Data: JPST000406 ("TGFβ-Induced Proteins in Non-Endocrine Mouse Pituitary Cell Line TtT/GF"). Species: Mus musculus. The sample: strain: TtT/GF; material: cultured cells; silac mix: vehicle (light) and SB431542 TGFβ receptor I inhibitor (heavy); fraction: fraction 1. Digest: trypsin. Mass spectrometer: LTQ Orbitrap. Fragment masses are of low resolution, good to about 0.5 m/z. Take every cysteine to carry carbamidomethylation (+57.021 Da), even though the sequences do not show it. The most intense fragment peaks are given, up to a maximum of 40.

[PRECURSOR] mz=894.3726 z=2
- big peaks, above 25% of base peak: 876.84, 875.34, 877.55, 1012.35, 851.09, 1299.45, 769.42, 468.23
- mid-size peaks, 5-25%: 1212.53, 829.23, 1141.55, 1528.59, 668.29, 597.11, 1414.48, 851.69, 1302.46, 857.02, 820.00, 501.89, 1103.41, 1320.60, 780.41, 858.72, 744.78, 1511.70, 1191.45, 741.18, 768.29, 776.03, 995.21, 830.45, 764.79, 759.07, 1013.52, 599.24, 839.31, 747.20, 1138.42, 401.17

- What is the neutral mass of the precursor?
  Take the m/z, subtract 1.00728, multiply what remains by 2, and you get 1786.731 Da.

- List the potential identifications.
  MQNDSAENETAEGEEK[Label:13C(6)] (confidence 0.99)

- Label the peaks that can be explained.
  1012.35 y9+, 1299.45 y12+, 769.42 y7+, 468.23 y4+, 1212.53 y11+, 829.23 y15++, 1141.55 y10+, 1528.59 y14+, 668.29 y6+, 597.11 y5+, 1414.48 y13+, 1302.46 b12-H2O+, 820.00 y15-H2O++, 1103.41 b10-NH3+, 1320.60 b12+, 1511.70 y14-NH3+, 1191.45 b11+, 776.03 b7+, 995.21 y9-NH3+, 764.79 y14++, 759.07 b7-NH3+, 1013.52 y9+ 13C

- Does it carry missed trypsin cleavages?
  None were missed.